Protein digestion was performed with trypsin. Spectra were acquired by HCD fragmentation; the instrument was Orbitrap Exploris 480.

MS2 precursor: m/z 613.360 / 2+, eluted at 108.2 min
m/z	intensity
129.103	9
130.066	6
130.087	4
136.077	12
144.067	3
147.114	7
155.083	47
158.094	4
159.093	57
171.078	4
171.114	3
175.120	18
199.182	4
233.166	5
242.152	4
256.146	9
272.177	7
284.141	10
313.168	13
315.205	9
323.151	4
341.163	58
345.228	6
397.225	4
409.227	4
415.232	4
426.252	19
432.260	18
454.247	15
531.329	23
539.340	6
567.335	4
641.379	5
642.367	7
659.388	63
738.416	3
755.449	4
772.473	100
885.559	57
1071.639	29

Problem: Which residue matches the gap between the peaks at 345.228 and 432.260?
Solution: Taking the difference yields 87.032, in agreement with serine (S), residue mass 87.032.

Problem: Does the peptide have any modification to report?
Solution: Negative.

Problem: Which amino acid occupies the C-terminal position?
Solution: Arginine, i.e. R.

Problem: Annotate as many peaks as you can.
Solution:
m/z 175.12: y1
m/z 345.23: y3
m/z 432.26: y4
m/z 531.33: y5
m/z 659.39: y6
m/z 772.47: y7
m/z 885.56: y8
m/z 1071.64: y9
m/z 155.08: b2
m/z 341.16: b3
m/z 454.25: b4
m/z 567.34: b5
m/z 158.09: y1-NH3
m/z 415.23: y4-NH3
m/z 641.38: y6-H2O
m/z 642.37: y6-NH3
m/z 755.45: y7-NH3
m/z 323.15: b3-H2O
m/z 313.17: a3
m/z 426.25: a4
m/z 539.34: a5
m/z 171.11: internal-GL
m/z 242.15: internal-LQ
m/z 256.15: internal-PW-CO
m/z 284.14: internal-PW
m/z 397.23: internal-PWL
m/z 159.09: W immonium

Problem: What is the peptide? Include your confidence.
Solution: GPWLLQVSGLR [0.99]